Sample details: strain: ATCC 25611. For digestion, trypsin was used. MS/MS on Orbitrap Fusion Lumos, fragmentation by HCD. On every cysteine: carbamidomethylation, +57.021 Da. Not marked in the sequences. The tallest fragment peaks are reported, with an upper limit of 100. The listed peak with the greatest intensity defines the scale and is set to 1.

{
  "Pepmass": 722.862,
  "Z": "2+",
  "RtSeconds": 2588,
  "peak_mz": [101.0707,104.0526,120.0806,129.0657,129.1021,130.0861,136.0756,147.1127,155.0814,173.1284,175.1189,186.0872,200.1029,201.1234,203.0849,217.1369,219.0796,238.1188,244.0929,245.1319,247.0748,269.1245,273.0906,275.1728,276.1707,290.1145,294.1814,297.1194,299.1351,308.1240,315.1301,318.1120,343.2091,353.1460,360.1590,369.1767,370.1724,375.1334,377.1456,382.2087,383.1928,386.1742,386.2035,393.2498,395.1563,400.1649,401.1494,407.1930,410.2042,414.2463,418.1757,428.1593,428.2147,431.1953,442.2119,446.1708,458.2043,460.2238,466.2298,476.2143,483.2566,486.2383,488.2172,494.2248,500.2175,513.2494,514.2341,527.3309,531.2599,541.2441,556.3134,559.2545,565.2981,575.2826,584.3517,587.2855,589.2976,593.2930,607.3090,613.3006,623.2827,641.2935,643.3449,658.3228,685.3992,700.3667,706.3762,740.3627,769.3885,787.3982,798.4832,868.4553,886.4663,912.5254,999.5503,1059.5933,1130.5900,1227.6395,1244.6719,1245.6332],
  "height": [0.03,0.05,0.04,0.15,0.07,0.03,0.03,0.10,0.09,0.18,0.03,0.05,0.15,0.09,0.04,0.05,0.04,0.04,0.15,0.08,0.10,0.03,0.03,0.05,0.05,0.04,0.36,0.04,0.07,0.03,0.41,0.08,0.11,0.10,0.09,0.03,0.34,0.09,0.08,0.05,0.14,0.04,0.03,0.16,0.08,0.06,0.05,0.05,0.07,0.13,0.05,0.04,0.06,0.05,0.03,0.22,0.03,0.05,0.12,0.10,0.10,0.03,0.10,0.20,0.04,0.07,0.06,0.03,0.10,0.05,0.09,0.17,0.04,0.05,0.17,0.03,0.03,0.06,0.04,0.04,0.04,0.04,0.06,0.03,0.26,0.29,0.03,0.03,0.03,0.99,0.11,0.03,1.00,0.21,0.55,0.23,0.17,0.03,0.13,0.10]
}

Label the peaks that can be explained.
101.0707: a2, 104.0526: imm(M), 120.0806: imm(F), 129.0657: b2, 129.1021: y1-18, 130.0861: y1-17, 136.0756: imm(Y), 147.1127: y1, 200.1029: b3, 217.1369: internal ML-28, 219.0796: internal DM-28, 244.0929: internal GAD, 245.1319: internal ML, 247.0748: internal DM, 276.1707: y2-18, 290.1145: internal GSY-18, 294.1814: y2, 297.1194: b4-18, 308.1240: internal GSY, 315.1301: b4, 318.1120: internal ADM, 360.1590: internal DML, 375.1334: internal GADM, 393.2498: y3, 395.1563: internal SGSY, 407.1930: internal GSYV, 410.2042: internal YVF, 418.1757: a5, 428.1593: b5-18, 431.1953: internal ADML, 446.1708: b5, 531.2599: a6, 541.2441: b6-18, 556.3134: y4, 559.2545: b6, 643.3449: y5, 658.3228: b7, 700.3667: y6, 769.3885: y7-18, 787.3982: y7, 868.4553: y8-18, 886.4663: y8, 999.5503: y9, 1130.5900: y10

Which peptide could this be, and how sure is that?
1. AGADMLVSGSYVFK, 99%
Probable co-eluting peptide: SIGQFNLTGIAPAR [z=2] - 175.1189: y1, 201.1234: b2, 343.2091: y3, 386.2035: b4, 414.2463: y4, 527.3309: y5, 584.3517: y6, 685.3992: y7, 798.4832: y8, 912.5254: y9, 1059.5933: y10, 1244.6719: y12